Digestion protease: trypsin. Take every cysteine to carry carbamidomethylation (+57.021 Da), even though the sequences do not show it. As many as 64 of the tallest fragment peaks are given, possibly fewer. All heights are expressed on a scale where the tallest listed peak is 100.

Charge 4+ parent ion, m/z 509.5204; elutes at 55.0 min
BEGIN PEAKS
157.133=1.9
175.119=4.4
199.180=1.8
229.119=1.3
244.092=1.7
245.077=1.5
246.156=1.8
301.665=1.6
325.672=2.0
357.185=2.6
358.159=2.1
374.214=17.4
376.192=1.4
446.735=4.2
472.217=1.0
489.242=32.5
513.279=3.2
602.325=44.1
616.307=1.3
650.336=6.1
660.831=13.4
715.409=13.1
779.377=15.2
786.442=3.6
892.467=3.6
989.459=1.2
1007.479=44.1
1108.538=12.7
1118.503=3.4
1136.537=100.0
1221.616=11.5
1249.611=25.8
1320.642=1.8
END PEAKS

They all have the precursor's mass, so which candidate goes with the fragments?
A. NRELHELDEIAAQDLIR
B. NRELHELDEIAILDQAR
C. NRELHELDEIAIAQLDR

Option B: NRELHELDEIAILDQAR.

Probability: 0.99
Peak labels: 175.119 -> y(1)+, 229.119 -> internal-LD, 244.092 -> internal-DQ, 245.077 -> internal-DE, 246.156 -> y(2)+, 301.665 -> y(5)++, 325.672 -> b(5)++, 357.185 -> y(3)-NH3+, 358.159 -> internal-ELD, 374.214 -> y(3)+, 446.735 -> b(7)++, 472.217 -> y(4)-NH3+, 489.242 -> y(4)+, 513.279 -> b(4)+, 602.325 -> y(5)+, 616.307 -> b(10)-H2O++, 650.336 -> b(5)+, 660.831 -> b(11)++, 715.409 -> y(6)+, 779.377 -> b(6)+, 786.442 -> y(7)+, 892.467 -> b(7)+, 1007.479 -> b(8)+, 1108.538 -> a(9)+, 1136.537 -> b(9)+, 1221.616 -> a(10)+, 1249.611 -> b(10)+, 1320.642 -> b(11)+